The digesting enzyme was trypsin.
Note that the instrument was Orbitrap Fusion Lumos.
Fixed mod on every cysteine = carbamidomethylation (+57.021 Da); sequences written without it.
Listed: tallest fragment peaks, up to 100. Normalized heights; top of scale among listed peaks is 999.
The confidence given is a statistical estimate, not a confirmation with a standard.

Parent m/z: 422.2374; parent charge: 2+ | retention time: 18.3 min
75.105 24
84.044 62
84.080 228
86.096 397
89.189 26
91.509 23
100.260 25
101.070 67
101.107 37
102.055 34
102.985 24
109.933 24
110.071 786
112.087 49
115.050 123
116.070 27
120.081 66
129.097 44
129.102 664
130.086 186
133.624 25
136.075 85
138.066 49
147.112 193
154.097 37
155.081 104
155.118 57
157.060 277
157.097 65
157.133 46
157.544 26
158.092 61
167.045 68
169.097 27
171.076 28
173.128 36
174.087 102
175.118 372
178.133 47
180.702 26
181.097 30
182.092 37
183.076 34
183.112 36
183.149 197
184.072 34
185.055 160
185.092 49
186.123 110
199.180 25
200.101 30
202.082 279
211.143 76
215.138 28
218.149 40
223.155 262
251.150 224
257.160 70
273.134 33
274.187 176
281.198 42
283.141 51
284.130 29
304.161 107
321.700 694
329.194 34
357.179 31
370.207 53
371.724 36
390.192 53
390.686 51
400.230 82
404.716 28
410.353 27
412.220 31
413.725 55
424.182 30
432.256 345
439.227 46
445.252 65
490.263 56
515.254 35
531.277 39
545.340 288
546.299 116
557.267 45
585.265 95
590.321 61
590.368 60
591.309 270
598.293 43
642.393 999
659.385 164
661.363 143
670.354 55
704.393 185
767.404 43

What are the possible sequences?
1. SNPLKER [very high, 99%]

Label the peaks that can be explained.
84.044 is immonium E-H2O, 84.080 is immonium K-NH3, 86.096 is immonium L/I, 101.107 is immonium K, 102.055 is immonium E, 112.087 is immonium R-NH3, 158.092 is y1-NH3, 174.087 is a2, 175.118 is y1, 184.072 is b2-H2O, 185.055 is b2-NH3, 202.082 is b2, 304.161 is y2, 321.700 is y5++, 370.207 is y6-NH3++, 412.220 is b4, 413.725 is p-NH3++, 432.256 is y3, 545.340 is y4, 642.393 is y5
Further peaks fit a co-eluting peptide: HLTSEVR, 2+, precursor 421.23. Ions: 251.150 is b2, 274.187 is y2, 439.227 is b4, 490.263 is y4, 591.309 is y5, 704.393 is y6